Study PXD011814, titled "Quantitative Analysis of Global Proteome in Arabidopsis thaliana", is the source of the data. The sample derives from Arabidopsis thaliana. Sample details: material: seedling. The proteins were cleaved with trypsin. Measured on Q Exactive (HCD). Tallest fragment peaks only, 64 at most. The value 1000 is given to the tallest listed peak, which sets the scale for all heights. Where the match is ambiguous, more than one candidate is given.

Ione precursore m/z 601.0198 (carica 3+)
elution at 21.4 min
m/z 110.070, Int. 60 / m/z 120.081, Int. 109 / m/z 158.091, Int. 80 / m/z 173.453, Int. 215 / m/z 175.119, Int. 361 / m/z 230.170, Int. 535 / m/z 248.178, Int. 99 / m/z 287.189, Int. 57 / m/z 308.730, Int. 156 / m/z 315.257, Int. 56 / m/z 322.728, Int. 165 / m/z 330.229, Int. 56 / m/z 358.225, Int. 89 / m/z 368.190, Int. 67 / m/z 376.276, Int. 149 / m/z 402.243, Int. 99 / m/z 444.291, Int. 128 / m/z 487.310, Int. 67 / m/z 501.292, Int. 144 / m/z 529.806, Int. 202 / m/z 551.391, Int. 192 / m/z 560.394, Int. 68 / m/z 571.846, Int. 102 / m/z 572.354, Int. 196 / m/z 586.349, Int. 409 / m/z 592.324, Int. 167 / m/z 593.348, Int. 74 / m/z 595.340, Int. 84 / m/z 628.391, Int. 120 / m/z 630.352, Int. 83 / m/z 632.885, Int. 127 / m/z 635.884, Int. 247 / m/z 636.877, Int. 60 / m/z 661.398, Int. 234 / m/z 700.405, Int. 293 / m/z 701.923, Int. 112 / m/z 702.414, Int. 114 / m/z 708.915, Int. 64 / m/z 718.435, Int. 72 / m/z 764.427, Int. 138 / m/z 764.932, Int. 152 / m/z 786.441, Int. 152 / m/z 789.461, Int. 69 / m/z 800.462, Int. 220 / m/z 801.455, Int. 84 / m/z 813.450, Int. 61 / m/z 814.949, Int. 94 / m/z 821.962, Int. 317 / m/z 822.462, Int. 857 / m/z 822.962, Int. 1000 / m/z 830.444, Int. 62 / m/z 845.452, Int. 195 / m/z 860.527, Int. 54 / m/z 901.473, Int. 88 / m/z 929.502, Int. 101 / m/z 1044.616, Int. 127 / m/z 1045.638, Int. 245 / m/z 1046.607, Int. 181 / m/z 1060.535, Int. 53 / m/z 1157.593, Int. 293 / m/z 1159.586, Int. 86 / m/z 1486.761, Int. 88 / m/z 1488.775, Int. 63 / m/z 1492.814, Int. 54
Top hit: [TMT6plex]-GK[TMT6plex]PMEGIVEQVR
P(correct): 0.99
Modified residues: a TMT 6/10/11-plex tag on the N-terminus and a TMT 6/10/11-plex tag on K2; Formula: C73[13C]8H139N19[15N]2O22S; Calculated monoisotopic mass: 1800.0333 Da; Backbone bonds with an ion: 11 of 11; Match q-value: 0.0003
Fragment annotation:
158.091,y1-17
175.119,y1
230.170,tag ion
287.189,b1
322.728,b2(2+)
402.243,y3
501.292,b5(2+)
529.806,b6(2+)
586.349,b7(2+)
595.340,p-17(3+)
630.352,y5
635.884,b8(2+)
700.405,b9(2+)
764.427,b10(2+)
764.932,b10(2+) iso1
800.462,y7
929.502,y8
1060.535,y9
1157.593,y10